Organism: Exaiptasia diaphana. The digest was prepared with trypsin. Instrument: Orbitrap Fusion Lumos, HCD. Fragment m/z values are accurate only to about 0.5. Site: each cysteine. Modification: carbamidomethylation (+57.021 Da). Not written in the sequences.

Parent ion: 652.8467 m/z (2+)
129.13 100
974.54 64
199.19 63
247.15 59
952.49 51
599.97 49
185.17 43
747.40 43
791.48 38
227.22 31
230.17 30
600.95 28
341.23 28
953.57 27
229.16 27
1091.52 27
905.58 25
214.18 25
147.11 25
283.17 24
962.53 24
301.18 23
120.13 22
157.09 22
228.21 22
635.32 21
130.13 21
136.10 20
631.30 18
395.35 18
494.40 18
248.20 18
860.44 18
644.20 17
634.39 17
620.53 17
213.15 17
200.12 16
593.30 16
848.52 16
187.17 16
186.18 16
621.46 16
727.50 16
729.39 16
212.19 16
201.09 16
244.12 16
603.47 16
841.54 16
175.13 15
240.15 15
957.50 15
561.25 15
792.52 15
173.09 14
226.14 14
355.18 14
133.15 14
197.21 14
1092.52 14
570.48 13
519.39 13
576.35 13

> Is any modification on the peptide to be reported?
Yes, it bears oxidation on M10.

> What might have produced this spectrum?
VNSVNPTVVM[Oxidation]TK
Conf.: confident, 99%

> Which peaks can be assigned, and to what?
y1-H2O+ (129.13), y1+ (147.11), b2-NH3+ (197.21), b2+ (214.18), y2-H2O+ (230.17), y2+ (248.20), b3-H2O+ (283.17), b3+ (301.18), y3+ (395.35), y5-NH3+ (576.35), y5+ or b6-H2O+ (593.30), y11++ (603.47), y7+ (791.48), y7+ 13C (792.52), y8+ (905.58), y10+ (1091.52), y10+ 13C (1092.52)

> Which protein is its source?
Uncharacterized protein (A0A913XYY0), residues 481 to 492.